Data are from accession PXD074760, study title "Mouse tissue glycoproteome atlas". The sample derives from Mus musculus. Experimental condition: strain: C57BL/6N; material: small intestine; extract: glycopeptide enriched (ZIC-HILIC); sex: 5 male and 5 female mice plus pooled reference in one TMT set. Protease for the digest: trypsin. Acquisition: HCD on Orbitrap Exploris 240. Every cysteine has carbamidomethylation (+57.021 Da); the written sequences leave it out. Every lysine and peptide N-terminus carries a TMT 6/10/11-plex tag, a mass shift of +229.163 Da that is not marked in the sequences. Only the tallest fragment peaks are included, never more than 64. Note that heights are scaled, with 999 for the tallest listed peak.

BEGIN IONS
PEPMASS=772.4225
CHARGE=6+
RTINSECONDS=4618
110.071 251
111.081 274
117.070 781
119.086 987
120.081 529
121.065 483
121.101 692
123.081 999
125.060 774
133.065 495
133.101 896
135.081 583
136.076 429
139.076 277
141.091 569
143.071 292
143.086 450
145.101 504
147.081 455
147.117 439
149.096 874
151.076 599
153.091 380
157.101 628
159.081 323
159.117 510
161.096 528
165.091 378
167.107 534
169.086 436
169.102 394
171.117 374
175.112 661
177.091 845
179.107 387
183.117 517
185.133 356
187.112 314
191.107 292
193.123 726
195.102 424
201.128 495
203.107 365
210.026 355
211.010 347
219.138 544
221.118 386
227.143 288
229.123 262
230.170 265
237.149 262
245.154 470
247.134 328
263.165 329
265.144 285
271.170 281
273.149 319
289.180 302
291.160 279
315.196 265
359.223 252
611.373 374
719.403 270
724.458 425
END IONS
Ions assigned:
mz,ion
110.07,H immonium
136.08,Y immonium
230.17,intact tag
611.37,b4
719.40,y8 2+
724.46,b5
Rank 1: NPLGLVPVLENSQGHLVTESVITCEYLDEAYPEKK
Confidence: low, 60%
Alternatives: none